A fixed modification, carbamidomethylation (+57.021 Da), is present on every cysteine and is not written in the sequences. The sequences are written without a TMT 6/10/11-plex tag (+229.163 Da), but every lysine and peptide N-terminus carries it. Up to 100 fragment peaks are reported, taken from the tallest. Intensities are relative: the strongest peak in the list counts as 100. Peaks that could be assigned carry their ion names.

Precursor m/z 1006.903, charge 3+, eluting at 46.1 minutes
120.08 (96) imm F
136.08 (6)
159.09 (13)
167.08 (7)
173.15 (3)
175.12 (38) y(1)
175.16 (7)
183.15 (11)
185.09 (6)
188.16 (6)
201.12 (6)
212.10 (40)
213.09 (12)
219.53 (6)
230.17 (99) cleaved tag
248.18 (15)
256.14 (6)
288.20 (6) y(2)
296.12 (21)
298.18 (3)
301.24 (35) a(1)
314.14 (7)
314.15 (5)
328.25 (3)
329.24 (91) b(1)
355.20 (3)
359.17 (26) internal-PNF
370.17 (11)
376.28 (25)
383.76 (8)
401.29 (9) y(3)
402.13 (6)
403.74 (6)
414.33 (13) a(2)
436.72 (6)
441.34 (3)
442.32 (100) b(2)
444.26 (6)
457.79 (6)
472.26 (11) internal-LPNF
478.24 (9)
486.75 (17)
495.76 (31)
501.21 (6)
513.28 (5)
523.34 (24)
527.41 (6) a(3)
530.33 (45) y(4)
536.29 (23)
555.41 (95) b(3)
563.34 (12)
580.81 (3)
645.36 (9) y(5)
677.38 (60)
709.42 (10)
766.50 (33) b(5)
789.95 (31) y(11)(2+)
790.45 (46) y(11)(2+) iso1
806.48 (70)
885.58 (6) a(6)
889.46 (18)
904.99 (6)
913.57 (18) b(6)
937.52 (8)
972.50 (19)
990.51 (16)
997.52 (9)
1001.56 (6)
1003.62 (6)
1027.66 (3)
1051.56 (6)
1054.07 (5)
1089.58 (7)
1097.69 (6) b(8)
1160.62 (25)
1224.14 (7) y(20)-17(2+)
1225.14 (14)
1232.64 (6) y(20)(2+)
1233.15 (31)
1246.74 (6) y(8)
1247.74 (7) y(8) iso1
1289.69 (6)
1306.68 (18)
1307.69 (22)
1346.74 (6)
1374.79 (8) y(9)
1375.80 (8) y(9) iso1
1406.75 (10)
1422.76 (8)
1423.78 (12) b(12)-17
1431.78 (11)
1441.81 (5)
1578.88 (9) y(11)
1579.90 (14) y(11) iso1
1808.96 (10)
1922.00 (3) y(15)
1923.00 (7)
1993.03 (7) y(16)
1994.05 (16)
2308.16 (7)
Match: VILPNFLANGGDGFQMIKDELLR
Est. probability: 0.99
Modified residues: only the fixed ones; Elemental formula: C132[13C]8H226N32[15N]2O37S; Bonds covered: 15 of 22; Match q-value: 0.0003; Protein's organism: Homo sapiens; Order taken from the database: P4-N5, N9-D12, G13-F14, M16-K18

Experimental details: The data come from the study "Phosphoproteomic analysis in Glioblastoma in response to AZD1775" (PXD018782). The sample originates from Homo sapiens. Protease for the digest: trypsin. Fragmentation used: HCD.